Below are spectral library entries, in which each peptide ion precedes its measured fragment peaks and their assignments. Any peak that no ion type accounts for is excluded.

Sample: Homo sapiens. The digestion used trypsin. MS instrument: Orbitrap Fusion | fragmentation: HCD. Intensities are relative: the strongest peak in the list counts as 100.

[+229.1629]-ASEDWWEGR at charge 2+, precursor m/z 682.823
158.092: 20 (y(1)-NH3)
159.091: 68 (W immonium)
175.118: 30 (y(1))
215.113: 11 (y(2)-NH3)
230.169: 65 (whole tag)
232.140: 50 (y(2))
273.212: 14 (a(1))
301.207: 15 (b(1))
316.127: 4 (int(WE))
332.108: 7 (int(SED))
361.180: 5 (y(3))
388.238: 7 (b(2))
489.285: 5 (a(3))
517.283: 10 (b(3))
530.237: 4 (y(4)-NH3)
547.259: 9 (y(4))
632.307: 100 (b(4))
673.815: 5 (p-H2O^2+)
716.312: 3 (y(5)-NH3)
733.339: 75 (y(5))
790.393: 11 (a(5))
818.387: 33 (b(5))
848.363: 10 (y(6))
976.462: 11 (a(6))
1004.455: 12 (b(6))
1064.438: 13 (y(8))
1133.500: 8 (b(7))
Confidence: firm, 99%

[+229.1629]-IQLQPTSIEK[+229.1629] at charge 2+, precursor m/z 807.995
230.169: 100 (whole tag)
242.149: 4 (int(QL))
315.258: 27 (a(1))
343.253: 37 (b(1))
370.208: 3 (int(QLQ))
376.275: 28 (y(1))
443.317: 5 (a(2))
471.312: 46 (b(2))
505.318: 18 (y(2))
556.401: 9 (a(3))
584.395: 24 (b(3))
618.401: 6 (y(3))
684.460: 11 (a(4))
705.433: 10 (y(4))
712.453: 41 (b(4))
799.479: 6 (p-NH3^2+)
885.524: 4 (y(6)-H2O)
903.533: 64 (y(6))
910.560: 3 (b(6))
979.571: 5 (b(7)-H2O)
997.582: 4 (b(7))
1013.572: 4 (y(7)-H2O)
1014.565: 10 (y(7)-NH3)
1031.587: 8 (y(7))
1144.674: 8 (y(8))
1239.702: 4 (b(9))
1255.704: 4 (y(9)-NH3)
1272.723: 10 (y(9))
Confidence: firm, 99%

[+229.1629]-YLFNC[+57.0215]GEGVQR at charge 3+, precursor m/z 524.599
120.080: 100 (F immonium)
133.043: 29 (C(cam) immonium)
136.076: 12 (Y immonium)
158.093: 5 (y(1)-NH3)
159.076: 5 (int(GE-CO))
175.118: 39 (y(1))
176.124: 3 (y(1) M+1)
187.071: 8 (int(GE))
230.169: 36 (whole tag)
244.094: 6 (int(GEG))
262.119: 5 (int(FN))
286.150: 21 (y(2)-NH3)
303.175: 20 (y(2))
365.237: 10 (a(1))
393.232: 58 (b(1))
402.243: 7 (y(3))
442.240: 6 (y(4)-NH3)
459.266: 73 (y(4))
478.317: 14 (a(2))
506.316: 89 (b(2))
570.293: 7 (y(5)-H2O)
588.305: 20 (y(5))
625.390: 12 (a(3))
645.328: 33 (y(6))
653.384: 42 (b(3))
739.434: 5 (a(4))
767.426: 19 (b(4))
805.365: 11 (y(7))
919.394: 5 (y(8))
967.457: 6 (b(6)-NH3)
Confidence: firm, 99%

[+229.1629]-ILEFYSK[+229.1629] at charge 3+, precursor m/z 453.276
120.080: 69 (F immonium)
136.075: 100 (Y immonium)
230.170: 27 (whole tag)
315.258: 12 (a(1))
343.253: 30 (b(1))
376.275: 28 (y(1))
428.344: 2 (a(2))
445.296: 2 (y(2)-H2O)
456.338: 28 (b(2))
463.307: 60 (y(2))
557.385: 10 (a(3))
585.380: 63 (b(3))
608.357: 7 (y(3)-H2O)
626.370: 15 (y(3))
704.452: 8 (a(4))
732.446: 13 (b(4))
773.436: 2 (y(4))
Confidence: firm, 99%

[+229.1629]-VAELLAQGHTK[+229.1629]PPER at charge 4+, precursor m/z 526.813
158.092: 8 (y(1)-NH3)
175.119: 37 (y(1))
230.170: 100 (whole tag)
329.239: 10 (b(1))
400.275: 8 (b(2))
478.789: 8 (y(6)^2+)
498.263: 14 (y(4))
501.326: 21 (a(3))
529.318: 34 (b(3))
547.320: 6 (y(7)^2+)
575.832: 18 (y(8)^2+)
631.344: 8 (y(9)-NH3^2+)
639.866: 7 (y(9)^2+)
642.401: 30 (b(4))
755.486: 9 (b(5))
Confidence: firm, 99%

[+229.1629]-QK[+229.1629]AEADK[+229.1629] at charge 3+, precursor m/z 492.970
230.169: 100 (whole tag)
330.231: 8 (a(1))
376.275: 49 (y(1))
393.765: 7 (b(3)^2+)
458.282: 20 (b(4)^2+)
473.290: 16 (y(2)-H2O)
486.966: 6 (p-H2O^3+)
487.291: 6 (p-NH3^3+)
491.305: 11 (y(2))
551.315: 33 (b(6)^2+)
562.340: 18 (y(3))
691.381: 12 (y(4))
762.417: 16 (y(5))
Confidence: firm, 98%